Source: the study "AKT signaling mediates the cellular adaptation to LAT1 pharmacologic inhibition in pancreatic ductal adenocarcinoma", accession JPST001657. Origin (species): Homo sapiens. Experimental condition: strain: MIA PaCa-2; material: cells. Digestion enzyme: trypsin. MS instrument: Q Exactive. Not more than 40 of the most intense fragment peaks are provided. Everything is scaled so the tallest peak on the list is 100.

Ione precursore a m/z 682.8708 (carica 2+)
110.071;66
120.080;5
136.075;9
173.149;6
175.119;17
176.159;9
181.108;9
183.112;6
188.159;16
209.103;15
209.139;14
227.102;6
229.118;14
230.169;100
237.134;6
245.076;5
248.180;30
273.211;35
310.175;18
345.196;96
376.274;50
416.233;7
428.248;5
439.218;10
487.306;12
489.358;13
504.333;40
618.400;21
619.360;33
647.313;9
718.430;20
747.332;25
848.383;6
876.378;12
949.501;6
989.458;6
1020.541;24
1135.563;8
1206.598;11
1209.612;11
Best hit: (+229.16)-DASDEELK(+229.16)
Posterior probability: 70%
Could also be: (+229.16)-N(+0.98)ASEDEIK(+229.16) (5%)
The fragments do not clearly separate these candidates.
Measured neutral mass: 1363.727 Da
Peak labels for the first candidate:
110.071;66 "?"
120.080;5 "?"
136.075;9 "?"
173.149;6 "?"
175.119;17 "?"
176.159;9 "?"
181.108;9 "?"
183.112;6 "?"
188.159;16 "?"
209.103;15 "?"
209.139;14 "?"
227.102;6 "?"
229.118;14 "?"
230.169;100 "cleaved tag"
237.134;6 "?"
245.076;5 "?"
248.180;30 "?"
273.211;35 "?"
310.175;18 "?"
345.196;96 "b(1)"
376.274;50 "y(1)"
416.233;7 "b(2)"
428.248;5 "?"
439.218;10 "?"
487.306;12 "?"
489.358;13 "y(2)"
504.333;40 "?"
618.400;21 "y(3)"
619.360;33 "?"
647.313;9 "?"
718.430;20 "?"
747.332;25 "b(5)"
848.383;6 "a(6)"
876.378;12 "b(6)"
949.501;6 "y(6)"
989.458;6 "b(7)"
1020.541;24 "y(7)"
1135.563;8 "?"
1206.598;11 "?"
1209.612;11 "?"